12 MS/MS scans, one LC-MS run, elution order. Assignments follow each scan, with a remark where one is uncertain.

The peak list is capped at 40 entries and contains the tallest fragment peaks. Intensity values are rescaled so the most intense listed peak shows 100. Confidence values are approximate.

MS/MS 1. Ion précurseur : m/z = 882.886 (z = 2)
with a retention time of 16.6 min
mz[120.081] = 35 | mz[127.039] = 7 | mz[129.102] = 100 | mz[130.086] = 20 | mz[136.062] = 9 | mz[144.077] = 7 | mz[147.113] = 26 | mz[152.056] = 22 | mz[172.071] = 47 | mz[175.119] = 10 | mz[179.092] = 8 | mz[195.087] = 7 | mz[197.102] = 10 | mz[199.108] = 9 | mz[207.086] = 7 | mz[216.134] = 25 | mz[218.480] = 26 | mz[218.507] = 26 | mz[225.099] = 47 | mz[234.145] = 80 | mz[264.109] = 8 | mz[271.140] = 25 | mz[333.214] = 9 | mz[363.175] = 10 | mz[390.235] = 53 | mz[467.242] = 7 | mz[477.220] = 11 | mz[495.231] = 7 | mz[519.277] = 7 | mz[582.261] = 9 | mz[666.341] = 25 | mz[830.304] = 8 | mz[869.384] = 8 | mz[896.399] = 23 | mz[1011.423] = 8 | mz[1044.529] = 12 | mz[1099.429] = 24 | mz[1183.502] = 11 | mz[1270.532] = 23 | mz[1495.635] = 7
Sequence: NGVSHSTADDDFEGVSK (confidence 99%)
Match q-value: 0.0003 | Order not fixed by the main ion series: N1-G2, S4-H5, T7-A8
Peak assignments: 147.113: y1 | 234.145: y2 | 333.214: y3 | 390.235: y4 | 519.277: y5 | 666.341: y6 | 896.399: y8 | 1011.423: y9 | 1183.502: y11 | 1270.532: y12 | 172.071: b2 | 271.140: b3 | 495.231: b5 | 582.261: b6 | 869.384: b9 | 1099.429: b11 | 129.102: y1-H2O | 130.086: y1-NH3 | 216.134: y2-H2O | 477.220: b5-H2O | 144.077: a2 | 197.102: int(SH-CO) | 207.086: int(SH-H2O) | 225.099: int(SH) | 120.081: imm F

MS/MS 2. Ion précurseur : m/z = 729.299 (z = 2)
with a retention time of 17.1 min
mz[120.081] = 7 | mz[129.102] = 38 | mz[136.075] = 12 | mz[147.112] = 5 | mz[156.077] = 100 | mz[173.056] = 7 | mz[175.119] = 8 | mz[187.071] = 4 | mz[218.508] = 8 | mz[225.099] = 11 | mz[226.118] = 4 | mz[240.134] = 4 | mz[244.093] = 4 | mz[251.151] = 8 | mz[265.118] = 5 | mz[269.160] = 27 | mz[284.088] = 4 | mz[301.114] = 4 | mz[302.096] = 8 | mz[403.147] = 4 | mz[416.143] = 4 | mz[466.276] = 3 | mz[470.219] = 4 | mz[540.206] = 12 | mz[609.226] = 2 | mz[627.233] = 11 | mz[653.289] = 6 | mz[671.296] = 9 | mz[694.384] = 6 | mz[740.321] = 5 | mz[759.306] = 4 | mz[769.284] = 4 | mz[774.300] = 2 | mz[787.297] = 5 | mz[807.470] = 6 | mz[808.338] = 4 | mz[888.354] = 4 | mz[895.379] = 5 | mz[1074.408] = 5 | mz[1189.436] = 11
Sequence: unassigned

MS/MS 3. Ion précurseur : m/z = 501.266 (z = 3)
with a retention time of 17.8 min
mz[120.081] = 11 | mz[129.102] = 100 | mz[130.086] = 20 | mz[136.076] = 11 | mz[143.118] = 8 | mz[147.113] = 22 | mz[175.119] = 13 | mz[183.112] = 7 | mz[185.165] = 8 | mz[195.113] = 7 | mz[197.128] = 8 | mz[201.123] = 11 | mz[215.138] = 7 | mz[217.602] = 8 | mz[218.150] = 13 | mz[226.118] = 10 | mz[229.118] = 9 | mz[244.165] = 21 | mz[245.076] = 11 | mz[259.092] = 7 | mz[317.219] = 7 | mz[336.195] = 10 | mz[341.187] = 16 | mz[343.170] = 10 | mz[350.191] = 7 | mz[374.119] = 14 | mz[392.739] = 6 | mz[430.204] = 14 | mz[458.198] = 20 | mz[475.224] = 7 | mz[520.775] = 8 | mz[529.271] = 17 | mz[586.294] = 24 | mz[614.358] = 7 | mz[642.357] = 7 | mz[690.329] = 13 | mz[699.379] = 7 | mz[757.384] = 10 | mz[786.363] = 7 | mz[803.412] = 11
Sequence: EAGQSLLEVLGEEK (confidence 30%)
Peak assignments: 147.113: y1 | 803.412: y7 | 586.294: b6 | 699.379: b7 | 129.102: y1-H2O | 130.086: y1-NH3 | 642.357: y12-H2O^2+

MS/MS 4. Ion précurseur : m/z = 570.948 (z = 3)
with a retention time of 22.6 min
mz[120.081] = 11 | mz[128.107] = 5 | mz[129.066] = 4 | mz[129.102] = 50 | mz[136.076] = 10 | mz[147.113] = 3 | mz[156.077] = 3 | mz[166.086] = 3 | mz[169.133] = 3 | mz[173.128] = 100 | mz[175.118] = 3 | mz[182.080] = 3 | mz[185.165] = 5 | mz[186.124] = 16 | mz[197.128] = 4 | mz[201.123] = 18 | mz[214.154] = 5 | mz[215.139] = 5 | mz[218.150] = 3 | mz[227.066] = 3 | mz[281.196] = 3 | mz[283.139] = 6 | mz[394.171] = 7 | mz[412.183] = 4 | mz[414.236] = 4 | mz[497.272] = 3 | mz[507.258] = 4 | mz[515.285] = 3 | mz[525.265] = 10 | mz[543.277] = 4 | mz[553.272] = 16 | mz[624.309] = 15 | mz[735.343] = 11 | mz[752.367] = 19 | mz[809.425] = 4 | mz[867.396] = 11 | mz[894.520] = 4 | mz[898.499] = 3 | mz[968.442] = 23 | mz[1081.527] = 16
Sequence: no peptide assigned

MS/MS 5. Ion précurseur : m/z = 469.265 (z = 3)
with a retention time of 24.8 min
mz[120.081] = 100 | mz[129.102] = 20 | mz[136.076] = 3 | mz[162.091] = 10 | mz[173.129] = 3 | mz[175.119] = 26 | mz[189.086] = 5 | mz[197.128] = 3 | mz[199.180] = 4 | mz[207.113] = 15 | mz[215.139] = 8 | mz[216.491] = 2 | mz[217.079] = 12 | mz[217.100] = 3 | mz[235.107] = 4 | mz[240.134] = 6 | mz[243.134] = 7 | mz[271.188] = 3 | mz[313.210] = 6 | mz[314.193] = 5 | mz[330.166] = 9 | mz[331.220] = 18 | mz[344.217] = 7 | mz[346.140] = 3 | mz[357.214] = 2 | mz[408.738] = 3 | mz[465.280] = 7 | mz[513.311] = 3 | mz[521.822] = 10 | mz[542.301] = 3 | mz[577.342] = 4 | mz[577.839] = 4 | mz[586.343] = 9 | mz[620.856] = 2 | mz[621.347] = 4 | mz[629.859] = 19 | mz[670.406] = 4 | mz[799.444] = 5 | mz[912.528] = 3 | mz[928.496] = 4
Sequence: FSELLEKIDRR (confidence 99%)
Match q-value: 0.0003 | Order not fixed by the main ion series: K7-D9
Peak assignments: 175.119: y1 | 331.220: y2 | 344.217: y5^2+ | 408.738: y6^2+ | 465.280: y7^2+ | 521.822: y8^2+ | 586.343: y9^2+ | 629.859: y10^2+ | 235.107: b2 | 313.210: y2-H2O | 314.193: y2-NH3 | 542.301: y4-NH3 | 670.406: y5-NH3 | 799.444: y6-NH3 | 912.528: y7-NH3 | 513.311: y8-NH3^2+ | 577.342: y9-H2O^2+ | 620.856: y10-H2O^2+ | 621.347: y10-NH3^2+ | 217.100: b2-H2O | 346.140: b3-H2O | 207.113: a2 | 215.139: int(EL-CO) | 243.134: int(EL) | 330.166: int(SEL) | 357.214: int(KID) | 120.081: imm F | 577.839: y9-H2O^2+ iso1

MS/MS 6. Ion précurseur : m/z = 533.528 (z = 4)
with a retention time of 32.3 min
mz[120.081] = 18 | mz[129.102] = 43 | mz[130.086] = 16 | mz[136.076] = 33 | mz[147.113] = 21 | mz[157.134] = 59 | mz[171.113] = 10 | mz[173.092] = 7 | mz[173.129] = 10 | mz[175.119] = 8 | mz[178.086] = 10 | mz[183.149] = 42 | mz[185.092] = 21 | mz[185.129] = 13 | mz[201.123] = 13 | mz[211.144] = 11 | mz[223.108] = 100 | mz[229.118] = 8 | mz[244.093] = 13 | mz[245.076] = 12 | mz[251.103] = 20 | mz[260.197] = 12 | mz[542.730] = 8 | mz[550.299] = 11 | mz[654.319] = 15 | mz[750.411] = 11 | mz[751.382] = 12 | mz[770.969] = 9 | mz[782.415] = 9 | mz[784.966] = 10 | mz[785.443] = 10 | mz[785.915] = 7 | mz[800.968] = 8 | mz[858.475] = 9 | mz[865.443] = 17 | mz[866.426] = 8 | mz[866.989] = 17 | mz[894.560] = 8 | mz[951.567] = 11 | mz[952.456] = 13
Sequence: SYTPITSDEDKGHVDLLIK (confidence 60%)
Peak assignments: 147.113: y1 | 260.197: y2 | 251.103: b2 | 129.102: y1-H2O | 130.086: y1-NH3 | 223.108: a2 | 136.076: imm Y

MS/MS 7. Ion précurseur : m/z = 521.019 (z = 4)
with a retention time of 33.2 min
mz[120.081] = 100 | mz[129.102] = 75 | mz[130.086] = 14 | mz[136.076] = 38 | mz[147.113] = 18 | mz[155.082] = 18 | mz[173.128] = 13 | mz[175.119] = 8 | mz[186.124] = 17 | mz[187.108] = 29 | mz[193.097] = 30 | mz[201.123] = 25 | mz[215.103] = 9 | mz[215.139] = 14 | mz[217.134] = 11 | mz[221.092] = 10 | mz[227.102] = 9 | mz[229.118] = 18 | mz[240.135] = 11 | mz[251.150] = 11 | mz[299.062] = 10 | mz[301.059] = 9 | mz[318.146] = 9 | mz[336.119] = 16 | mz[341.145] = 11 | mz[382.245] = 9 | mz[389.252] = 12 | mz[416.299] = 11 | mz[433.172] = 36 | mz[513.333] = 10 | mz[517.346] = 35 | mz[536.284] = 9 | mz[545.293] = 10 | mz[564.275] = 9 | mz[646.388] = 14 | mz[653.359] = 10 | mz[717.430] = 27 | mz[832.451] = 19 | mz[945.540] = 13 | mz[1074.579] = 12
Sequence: FPGYDIEGKELDAETLRK (confidence 90%)
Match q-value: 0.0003 | Order not fixed by the main ion series: F1-K9, L16-R17
Peak assignments: 147.113: y1 | 416.299: y3 | 517.346: y4 | 646.388: y5 | 717.430: y6 | 832.451: y7 | 945.540: y8 | 1074.579: y9 | 129.102: y1-H2O | 130.086: y1-NH3 | 217.134: a2 | 155.082: int(PG) | 186.124: int(GK) | 193.097: int(GY-CO) | 201.123: int(DI-CO) | 215.139: int(TL) | 221.092: int(GY) | 229.118: int(DI) | 318.146: int(PGY) | 336.119: int(GYD) | 433.172: int(PGYD) | 120.081: imm F | 136.076: imm Y

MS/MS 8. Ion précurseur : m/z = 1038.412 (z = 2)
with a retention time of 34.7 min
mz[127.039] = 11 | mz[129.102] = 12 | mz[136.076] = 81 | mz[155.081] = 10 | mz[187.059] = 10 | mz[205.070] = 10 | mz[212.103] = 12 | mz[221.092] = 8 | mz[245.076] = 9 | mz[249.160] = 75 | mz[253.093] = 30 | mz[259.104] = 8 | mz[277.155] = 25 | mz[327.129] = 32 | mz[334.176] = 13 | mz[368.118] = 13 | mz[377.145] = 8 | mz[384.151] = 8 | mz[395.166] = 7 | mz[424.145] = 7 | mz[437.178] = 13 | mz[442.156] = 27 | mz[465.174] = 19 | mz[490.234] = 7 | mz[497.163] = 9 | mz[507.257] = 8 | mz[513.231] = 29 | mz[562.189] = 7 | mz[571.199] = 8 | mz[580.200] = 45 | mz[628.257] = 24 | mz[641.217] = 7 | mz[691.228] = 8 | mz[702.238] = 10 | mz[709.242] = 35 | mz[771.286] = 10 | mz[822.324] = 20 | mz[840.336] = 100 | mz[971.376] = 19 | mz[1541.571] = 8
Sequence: LYGSGGPGGDDEMPDDHDEL (confidence 90%)
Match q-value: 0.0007 | Order not fixed by the main ion series: L1-Y2, S4-G6, P7-E12, P14-D15, H17-L20
Peak assignments: 513.231: y4 | 628.257: y5 | 840.336: y7 | 971.376: y8 | 1541.571: y14 | 771.286: y14^2+ | 277.155: b2 | 334.176: b3 | 822.324: y7-H2O | 249.160: a2 | 155.081: int(GP) | 212.103: int(GGP) | 221.092: int(YG) | 245.076: int(DE) | 253.093: int(DH) | 259.104: int(GSGG) | 327.129: int(PGGD) | 368.118: int(DDH) | 442.156: int(PGGDD) | 465.174: int(PDDH) | 497.163: int(DHDE) | 571.199: int(PGGDDE) | 580.200: int(PDDHD) | 709.242: int(PDDHDE) | 136.076: imm Y

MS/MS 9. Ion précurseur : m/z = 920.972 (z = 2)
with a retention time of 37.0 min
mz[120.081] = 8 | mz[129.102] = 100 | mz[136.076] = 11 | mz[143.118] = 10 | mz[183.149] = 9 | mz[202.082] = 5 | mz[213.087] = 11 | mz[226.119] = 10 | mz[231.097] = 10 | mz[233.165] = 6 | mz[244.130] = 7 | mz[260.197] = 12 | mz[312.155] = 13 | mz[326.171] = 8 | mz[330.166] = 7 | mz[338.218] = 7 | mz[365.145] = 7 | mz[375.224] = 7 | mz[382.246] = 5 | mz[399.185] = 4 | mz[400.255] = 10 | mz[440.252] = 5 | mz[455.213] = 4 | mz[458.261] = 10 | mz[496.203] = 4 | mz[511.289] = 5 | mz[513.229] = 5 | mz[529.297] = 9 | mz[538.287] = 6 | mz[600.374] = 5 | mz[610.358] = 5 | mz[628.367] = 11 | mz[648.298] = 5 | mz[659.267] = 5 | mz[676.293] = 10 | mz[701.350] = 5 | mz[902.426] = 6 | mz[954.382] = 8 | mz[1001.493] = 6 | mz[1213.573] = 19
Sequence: GIKTEVPDVSNYYDKL (confidence 99%)
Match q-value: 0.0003 | Order not fixed by the main ion series: G1-T4, P7-D8, S10-N11, K15-L16
Peak assignments: 260.197: y2 | 375.224: y3 | 538.287: y4 | 701.350: y5 | 902.426: y7 | 1001.493: y8 | 1213.573: y10 | 400.255: b4 | 529.297: b5 | 628.367: b6 | 382.246: b4-H2O | 511.289: b5-H2O | 610.358: b6-H2O | 143.118: a2 | 600.374: a6 | 312.155: int(VPD) | 326.171: int(EVP) | 330.166: int(TEV) | 365.145: int(SNY) | 399.185: int(PDVS) | 458.261: int(KTEV) | 513.229: int(PDVSN) | 676.293: int(PDVSNY) | 136.076: imm Y

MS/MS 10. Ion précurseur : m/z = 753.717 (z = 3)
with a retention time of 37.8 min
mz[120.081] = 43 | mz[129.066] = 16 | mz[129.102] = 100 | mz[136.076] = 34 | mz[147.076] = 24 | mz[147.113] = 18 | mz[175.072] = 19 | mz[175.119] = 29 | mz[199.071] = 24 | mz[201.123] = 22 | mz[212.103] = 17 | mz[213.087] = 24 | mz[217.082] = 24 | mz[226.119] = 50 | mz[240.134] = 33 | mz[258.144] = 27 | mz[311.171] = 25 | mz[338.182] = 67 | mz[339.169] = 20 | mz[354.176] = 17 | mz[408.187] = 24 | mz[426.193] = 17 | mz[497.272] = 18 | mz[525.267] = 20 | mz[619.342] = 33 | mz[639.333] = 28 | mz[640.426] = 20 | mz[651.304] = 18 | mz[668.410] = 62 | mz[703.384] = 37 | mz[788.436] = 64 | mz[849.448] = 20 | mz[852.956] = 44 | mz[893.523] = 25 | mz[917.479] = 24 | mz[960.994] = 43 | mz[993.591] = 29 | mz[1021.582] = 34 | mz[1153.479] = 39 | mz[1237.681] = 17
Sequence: [-17.0265]-QNLSEEGLKANVERLQEYR (confidence 90%)
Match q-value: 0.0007 | Order not fixed by the main ion series: Q1-L3, G7-L8, A10-E17
Peak assignments: 175.119: y1 | 338.182: y2 | 639.333: y10^2+ | 703.384: y11^2+ | 788.436: y13^2+ | 852.956: y14^2+ | 917.479: y15^2+ | 960.994: y16^2+ | 339.169: b3 | 408.187: b4-H2O | 311.171: a3 | 136.076: imm Y

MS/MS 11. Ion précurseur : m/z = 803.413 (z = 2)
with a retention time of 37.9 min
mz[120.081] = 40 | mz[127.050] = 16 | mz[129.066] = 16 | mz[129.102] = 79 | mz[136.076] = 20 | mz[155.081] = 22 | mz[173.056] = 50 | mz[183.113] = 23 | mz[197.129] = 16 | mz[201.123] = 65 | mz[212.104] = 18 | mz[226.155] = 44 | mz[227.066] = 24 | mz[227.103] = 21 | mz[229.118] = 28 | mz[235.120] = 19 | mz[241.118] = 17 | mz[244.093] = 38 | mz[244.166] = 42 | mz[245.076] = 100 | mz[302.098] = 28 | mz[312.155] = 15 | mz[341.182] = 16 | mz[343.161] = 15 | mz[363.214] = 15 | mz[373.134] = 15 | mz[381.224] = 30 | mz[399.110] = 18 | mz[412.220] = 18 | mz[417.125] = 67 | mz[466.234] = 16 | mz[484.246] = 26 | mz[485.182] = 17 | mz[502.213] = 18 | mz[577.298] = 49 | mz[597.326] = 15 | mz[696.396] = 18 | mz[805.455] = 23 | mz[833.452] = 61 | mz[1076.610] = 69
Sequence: GDEDIPGLTDIVHPK (confidence 90%)
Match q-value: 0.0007 | Order not fixed by the main ion series: G1-D2, P6-V12, P14-K15
Peak assignments: 244.166: y2 | 381.224: y3 | 1076.610: y10 | 173.056: b2 | 302.098: b3 | 417.125: b4 | 129.102: y1-H2O | 226.155: y2-H2O | 363.214: y3-H2O | 399.110: b4-H2O | 597.326: int(PGLTDI)

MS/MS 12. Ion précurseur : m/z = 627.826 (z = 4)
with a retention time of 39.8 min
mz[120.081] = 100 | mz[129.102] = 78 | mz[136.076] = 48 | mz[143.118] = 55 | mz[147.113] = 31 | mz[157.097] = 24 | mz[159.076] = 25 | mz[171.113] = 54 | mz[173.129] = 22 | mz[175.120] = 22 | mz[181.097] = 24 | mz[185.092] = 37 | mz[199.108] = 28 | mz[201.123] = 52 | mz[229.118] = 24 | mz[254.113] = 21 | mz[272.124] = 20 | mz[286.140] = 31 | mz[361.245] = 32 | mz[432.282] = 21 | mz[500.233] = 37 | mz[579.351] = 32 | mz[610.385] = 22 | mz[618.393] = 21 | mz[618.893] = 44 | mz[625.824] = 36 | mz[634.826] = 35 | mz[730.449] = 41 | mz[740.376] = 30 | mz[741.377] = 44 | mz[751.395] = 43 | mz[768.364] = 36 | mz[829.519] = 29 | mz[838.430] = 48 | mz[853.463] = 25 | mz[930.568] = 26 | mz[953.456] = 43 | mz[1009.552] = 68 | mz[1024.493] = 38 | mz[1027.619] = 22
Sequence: PSSLDQLKASGTTVVADSGDFATIK (confidence 99%)
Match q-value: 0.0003 | Order not fixed by the main ion series: P1-S2, L4-D5, Q6-L7, K8-V15, G19-D20, T23-I24
Peak assignments: 147.113: y1 | 361.245: y3 | 432.282: y4 | 579.351: y5 | 751.395: y7 | 838.430: y8 | 953.456: y9 | 1024.493: y10 | 185.092: b2 | 272.124: b3 | 500.233: b5 | 741.377: b7 | 129.102: y1-H2O | 254.113: b3-H2O | 634.826: b13-H2O^2+ | 157.097: a2 | 143.118: int(VA-CO) | 159.076: int(AS) | 171.113: int(VA) | 173.129: int(SL-CO) | 201.123: int(SL) | 229.118: int(LD) | 286.140: int(VAD) | 120.081: imm F

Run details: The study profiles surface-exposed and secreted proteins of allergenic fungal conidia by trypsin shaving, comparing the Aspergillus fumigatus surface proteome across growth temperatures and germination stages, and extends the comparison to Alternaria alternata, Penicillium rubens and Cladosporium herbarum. Conditions of this sample: organism: Alternaria alternata; material: resting conidia. Enzyme used for proteolysis: trypsin. Note that the instrument was Q Exactive.